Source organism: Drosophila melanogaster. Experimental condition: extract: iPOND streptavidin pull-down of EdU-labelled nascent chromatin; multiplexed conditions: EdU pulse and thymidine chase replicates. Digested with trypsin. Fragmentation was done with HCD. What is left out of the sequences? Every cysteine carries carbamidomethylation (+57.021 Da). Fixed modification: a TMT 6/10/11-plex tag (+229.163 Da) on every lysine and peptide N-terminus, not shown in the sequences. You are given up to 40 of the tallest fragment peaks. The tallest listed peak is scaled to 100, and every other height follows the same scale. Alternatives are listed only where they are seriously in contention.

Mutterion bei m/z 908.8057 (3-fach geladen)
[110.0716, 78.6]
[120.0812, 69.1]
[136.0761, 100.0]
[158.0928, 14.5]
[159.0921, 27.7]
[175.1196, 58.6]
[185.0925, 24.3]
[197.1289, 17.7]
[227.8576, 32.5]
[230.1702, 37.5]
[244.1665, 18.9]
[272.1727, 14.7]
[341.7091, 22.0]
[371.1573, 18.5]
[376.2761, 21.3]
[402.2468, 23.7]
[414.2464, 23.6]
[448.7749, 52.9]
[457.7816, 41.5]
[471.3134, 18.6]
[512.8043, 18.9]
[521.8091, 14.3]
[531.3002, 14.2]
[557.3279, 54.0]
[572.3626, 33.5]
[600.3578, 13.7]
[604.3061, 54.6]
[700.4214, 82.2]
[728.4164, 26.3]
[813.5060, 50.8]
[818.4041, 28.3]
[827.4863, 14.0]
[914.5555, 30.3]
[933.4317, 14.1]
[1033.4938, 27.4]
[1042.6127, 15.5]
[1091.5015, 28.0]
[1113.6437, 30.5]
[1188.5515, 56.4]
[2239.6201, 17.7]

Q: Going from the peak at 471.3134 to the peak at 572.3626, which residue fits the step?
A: For a gap of 101.0492, the match is threonine (T), with residue mass 101.0477.

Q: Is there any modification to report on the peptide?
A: No, none to report.

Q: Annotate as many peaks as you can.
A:
175.12	y1
402.25	y3
604.31	y5
818.40	y7
933.43	y8
1091.50	y10
1188.55	y11
471.31	b2
572.36	b3
700.42	b4
813.51	b5
914.56	b6
1042.61	b7
1113.64	b8
158.09	y1-NH3
185.09	internal PS
371.16	internal PSAD
120.08	imm F
136.08	imm Y
230.17	cleaved tag

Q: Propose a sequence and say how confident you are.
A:
1. QLTQLTQALYFPSADVDSDNLR, 99%

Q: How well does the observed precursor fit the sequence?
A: Theoretical m/z 908.8062; mass error -0.6 ppm.

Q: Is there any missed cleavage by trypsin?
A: Missed sites: 0.

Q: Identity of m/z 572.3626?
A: The ion b3 gives the peak at m/z 572.3626; it corresponds to the first 3 residues (QLT), charge 1+.